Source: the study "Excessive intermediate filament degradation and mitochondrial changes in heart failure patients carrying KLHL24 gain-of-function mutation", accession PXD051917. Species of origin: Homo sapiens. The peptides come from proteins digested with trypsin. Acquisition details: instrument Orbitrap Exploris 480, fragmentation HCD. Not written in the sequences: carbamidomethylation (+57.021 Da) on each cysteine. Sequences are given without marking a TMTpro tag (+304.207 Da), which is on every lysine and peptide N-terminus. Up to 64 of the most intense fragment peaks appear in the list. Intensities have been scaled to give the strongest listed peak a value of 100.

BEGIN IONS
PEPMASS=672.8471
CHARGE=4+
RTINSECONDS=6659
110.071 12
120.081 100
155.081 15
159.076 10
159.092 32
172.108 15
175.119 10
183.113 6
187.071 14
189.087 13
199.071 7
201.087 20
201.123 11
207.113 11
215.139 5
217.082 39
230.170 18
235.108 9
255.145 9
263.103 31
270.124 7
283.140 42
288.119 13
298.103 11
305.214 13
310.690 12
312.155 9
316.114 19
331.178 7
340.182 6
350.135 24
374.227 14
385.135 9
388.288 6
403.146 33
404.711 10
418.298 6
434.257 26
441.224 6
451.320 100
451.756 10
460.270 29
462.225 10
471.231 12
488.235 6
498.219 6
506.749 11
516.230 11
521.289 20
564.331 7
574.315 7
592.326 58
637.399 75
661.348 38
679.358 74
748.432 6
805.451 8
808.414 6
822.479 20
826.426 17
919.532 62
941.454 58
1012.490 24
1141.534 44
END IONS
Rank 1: ESASFDAEISEADIPGQWK
ID confidence: 0.99
PTMs: only the fixed ones | Chemical formula: C107[13C]14H184N24[15N]4O40 | Monoisotopic mass: 2687.3576 Da | Mass error: +0.6 ppm | Backbone bonds with an ion: 12 of 18 | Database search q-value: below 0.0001 | Protein match: Titin (TTN, Q8WZ42) | Taxon: Homo sapiens | Precursor neutral mass: 2687.359 Da | Order taken from the database: I9-I14, G16-Q17
Annotated peaks: 120.081 -> imm(F) | 451.320 -> y1 | 637.399 -> y2 | 679.358 -> b4 | 919.532 -> y5 | 941.454 -> b6 | 592.326 -> b3 | 1141.534 -> b8 | 283.140 -> int PGQ | 217.082 -> int SE | 661.348 -> b4-H2O | 403.146 -> int SEAD | 159.092 -> imm(W) | 263.103 -> int FD | 460.270 -> y5^2+ | 434.257 -> b1 | 350.135 -> int SFD | 1012.490 -> b7 | 822.479 -> y4 | 521.289 -> b2 | 201.087 -> int AE | 316.114 -> int DAE | 826.426 -> b5 | 155.081 -> int PG | 187.071 -> int DA | 189.087 -> int SE-CO | 305.214 -> intact tag | 288.119 -> int SEA | 310.690 -> y2-NH3^2+ | 207.113 -> int SF-CO | 298.103 -> int DAE-H2O | 201.123 -> int IS | 159.076 -> int SA | 451.756 -> y5-NH3^2+ | 235.108 -> int SF | 805.451 -> y4-NH3 | 564.331 -> a3 | 199.071 -> int SE-H2O | 808.414 -> b5-H2O | 183.113 -> int IS-H2O | 748.432 -> y3-NH3